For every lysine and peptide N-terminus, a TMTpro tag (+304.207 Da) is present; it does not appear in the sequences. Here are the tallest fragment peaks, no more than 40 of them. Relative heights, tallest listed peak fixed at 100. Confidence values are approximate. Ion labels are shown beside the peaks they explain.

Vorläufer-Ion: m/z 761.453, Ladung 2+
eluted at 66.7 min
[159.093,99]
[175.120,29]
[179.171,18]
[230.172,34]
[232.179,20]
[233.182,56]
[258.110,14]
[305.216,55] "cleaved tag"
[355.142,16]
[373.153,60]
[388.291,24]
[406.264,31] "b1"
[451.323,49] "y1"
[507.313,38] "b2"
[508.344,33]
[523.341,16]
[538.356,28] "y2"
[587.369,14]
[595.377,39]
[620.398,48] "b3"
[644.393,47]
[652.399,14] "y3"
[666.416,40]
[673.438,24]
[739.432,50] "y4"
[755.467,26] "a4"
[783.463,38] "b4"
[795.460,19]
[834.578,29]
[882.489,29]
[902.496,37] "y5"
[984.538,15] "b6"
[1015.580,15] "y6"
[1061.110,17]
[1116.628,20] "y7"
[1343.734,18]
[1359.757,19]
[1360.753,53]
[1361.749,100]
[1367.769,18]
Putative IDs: {"TTLYSNSK": "90%"}
Mods: only the fixed ones
Formula: C55[13C]14H114N12[15N]4O21
Matched intensity: 34%
Source protein: Phosphatidylinositol 4-phosphate 5-kinase type-1 beta (Pip5k1b, P70181)
Organism: Mus musculus

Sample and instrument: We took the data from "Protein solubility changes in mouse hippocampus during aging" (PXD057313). The sample originates from Mus musculus. Recorded for this sample: run type: fraction series; material: hippocampus; fraction: 8. Digestion enzyme: trypsin. Fragmentation by HCD; spectra measured on Orbitrap Exploris 480.